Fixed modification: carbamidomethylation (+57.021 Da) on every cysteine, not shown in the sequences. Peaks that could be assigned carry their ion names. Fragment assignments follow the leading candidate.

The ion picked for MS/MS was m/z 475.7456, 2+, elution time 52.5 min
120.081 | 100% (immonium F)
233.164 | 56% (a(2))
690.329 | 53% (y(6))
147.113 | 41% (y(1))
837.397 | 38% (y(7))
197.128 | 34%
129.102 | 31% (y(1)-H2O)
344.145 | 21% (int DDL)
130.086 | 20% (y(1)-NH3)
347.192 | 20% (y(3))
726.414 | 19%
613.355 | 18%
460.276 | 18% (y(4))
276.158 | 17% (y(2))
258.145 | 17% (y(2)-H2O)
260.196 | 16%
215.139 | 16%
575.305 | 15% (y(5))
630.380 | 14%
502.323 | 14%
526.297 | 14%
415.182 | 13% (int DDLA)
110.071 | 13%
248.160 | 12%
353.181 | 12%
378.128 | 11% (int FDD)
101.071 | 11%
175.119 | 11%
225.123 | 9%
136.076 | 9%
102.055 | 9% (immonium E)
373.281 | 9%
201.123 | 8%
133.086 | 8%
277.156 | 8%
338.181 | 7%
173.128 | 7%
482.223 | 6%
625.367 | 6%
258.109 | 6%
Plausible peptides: {"LFDDLAEK": "99%"}
Mods: none | Molecular formula: C43H67N9O15 | Explained intensity: 63% | Protein: Proteasome activator complex subunit 4 (PSME4, Q14997)

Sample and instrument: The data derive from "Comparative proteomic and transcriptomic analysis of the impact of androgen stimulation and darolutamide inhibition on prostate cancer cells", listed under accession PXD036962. The sample under study is from Homo sapiens. Recorded for this sample: strain: VCaP; material: prostate cancer cell line. Protein cleavage by trypsin. MS2 spectra: HCD, acquired on Q Exactive Plus.